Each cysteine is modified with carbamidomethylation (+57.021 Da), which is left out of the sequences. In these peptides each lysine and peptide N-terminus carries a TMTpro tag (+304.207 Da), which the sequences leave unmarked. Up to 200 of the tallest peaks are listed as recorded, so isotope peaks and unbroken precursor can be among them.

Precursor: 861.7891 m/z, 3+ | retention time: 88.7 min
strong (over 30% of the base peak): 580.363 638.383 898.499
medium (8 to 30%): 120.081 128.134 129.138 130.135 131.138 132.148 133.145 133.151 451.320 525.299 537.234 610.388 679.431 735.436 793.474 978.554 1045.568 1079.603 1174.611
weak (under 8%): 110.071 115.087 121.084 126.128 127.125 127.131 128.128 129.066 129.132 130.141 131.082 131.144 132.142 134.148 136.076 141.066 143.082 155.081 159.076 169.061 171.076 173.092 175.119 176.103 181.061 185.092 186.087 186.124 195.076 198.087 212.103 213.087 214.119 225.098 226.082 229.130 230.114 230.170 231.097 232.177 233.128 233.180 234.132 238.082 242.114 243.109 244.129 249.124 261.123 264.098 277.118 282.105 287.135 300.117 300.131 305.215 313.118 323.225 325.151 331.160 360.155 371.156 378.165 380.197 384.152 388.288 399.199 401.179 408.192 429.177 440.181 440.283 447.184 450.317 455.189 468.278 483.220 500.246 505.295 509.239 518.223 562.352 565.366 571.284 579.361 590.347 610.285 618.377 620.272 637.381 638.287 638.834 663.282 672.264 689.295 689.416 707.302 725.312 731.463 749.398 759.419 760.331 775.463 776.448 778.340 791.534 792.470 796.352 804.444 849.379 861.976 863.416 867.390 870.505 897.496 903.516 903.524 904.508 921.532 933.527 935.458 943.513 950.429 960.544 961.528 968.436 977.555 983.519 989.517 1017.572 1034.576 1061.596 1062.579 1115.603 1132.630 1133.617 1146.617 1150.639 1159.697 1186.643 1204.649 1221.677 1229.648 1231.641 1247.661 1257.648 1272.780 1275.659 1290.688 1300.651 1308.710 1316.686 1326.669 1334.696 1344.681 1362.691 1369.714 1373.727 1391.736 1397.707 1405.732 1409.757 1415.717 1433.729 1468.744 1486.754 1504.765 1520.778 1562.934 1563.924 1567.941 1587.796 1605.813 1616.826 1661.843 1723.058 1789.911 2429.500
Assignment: YGIPYFETSAATGQNVEK
Certainty: secure
Modified residues: only the fixed ones | Monoisotopic mass: 2582.3514 Da | Precursor mass error: -2.3 ppm | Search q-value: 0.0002 | Neutral mass: 2582.345 Da | Order not shown by the fragments: none
Fragment annotation:
ion	m/z
internal AA-28	115.087
imm F	120.081
imm F+i	121.084
reporter	126.128
reporter	127.125
reporter	127.131
reporter	128.128
reporter	128.134
reporter	129.132
reporter	129.138
reporter	130.135
reporter	130.141
internal SA-28	131.082
reporter	131.138
reporter	131.144
reporter	132.142
reporter	132.148
reporter	133.145
reporter	133.151
reporter	134.148
imm Y	136.076
internal SA-18	141.066
internal AA	143.082
internal AT-18	155.081
internal SA	159.076
internal AT	173.092
internal GQ	186.087
internal NV-28	186.124
internal SAA-18	212.103
internal ET-18	213.087
internal NV	214.119
internal SAA	230.114
internal ET	231.097
internal PY-28	233.128
internal PY-28+i	234.132
internal QN	243.109
internal AAT	244.129
internal FE-28	249.124
internal PY	261.123
internal FE	277.118
internal TGQ	287.135
internal GQN	300.131
intact tag	305.215
internal TSAA	331.160
internal FET-18	360.155
internal FET	378.165
internal GQNV	399.199
internal TGQN	401.179
internal PYF	408.192
internal YFE	440.181
a1	440.283
y1	451.320
b1	468.278
b2	525.299
internal PYFE	537.234
y2-18	562.352
y2	580.363
a3	610.388
b3	638.383
y3	679.431
internal PYFETS	725.312
b4	735.436
y4-18	775.463
y4-17	776.448
y4	793.474
a5	870.505
b5	898.499
y5-18	903.516
y5-17	904.508
y5	921.532
y6-18	960.544
y6-17	961.528
y6	978.554
a6	1017.572
b6	1045.568
y7-18	1061.596
y7-17	1062.579
y7	1079.603
y8-18	1132.630
y8-17	1133.617
a7	1146.617
y8	1150.639
b7	1174.611
y9-17	1204.649
y9	1221.677
a8	1247.661
b8-18	1257.648
b8	1275.659
y10-18	1290.688
y10	1308.710
a9	1334.696
b9-18	1344.681
b9	1362.691
y11-18	1391.736
a10	1405.732
y11	1409.757
b10-18	1415.717
b10	1433.729
b11-18	1486.754
b11	1504.765
y12-18	1520.778
b12-18	1587.796
b12	1605.813

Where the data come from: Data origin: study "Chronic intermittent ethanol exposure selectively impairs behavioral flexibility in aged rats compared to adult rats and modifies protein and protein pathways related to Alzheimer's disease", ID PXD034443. This sample is of Rattus norvegicus origin. For digestion, trypsin was used. Mass spectrometer used: Q Exactive HF.